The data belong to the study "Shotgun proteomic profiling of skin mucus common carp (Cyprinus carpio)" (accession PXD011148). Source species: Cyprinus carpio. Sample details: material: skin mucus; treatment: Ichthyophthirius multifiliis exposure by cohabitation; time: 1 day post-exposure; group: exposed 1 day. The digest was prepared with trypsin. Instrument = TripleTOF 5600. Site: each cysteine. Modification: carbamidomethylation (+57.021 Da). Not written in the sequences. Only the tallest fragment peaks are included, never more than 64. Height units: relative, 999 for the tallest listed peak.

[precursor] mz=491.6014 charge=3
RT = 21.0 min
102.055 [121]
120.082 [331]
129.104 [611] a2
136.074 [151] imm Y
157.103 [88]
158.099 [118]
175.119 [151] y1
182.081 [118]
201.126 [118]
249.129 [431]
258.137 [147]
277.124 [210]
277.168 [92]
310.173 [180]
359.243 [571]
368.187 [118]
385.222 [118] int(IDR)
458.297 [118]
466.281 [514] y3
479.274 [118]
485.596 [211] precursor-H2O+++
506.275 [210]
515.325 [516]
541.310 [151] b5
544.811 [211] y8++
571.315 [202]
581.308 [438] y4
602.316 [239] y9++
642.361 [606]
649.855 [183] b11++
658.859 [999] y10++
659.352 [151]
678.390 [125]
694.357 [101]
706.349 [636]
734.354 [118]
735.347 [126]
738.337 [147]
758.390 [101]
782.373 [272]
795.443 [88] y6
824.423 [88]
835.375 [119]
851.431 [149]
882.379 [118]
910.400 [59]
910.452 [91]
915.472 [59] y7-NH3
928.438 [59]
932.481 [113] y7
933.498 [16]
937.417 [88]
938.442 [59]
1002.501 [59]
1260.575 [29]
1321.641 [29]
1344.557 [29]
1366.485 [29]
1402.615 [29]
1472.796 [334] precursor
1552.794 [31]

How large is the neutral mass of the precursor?
With 1.00728 as the proton mass, (m/z − 1.00728) × 3 = 1471.782 Da.

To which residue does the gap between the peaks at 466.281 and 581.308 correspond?
Between the peaks lies a gap of 115.027, matching aspartate (D), for which the residue mass is 115.027.

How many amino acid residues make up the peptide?
Residues: 12.

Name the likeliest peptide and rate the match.
GVIDRHTLDKYR
P(correct): 99%

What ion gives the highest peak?
m/z 658.859 corresponds to y10++, i.e. the last 10 residues (IDRHTLDKYR), charge 2+.

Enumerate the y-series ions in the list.
y1, y3, y4, y6, y7, y8, y9 and y10.

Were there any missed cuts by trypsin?
missed=2; after R5 and K10.

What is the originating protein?
Desmoplakin a (dspa, A0A8C1SCN8), residues 2167 to 2178; number of other genes with the same peptide: 7.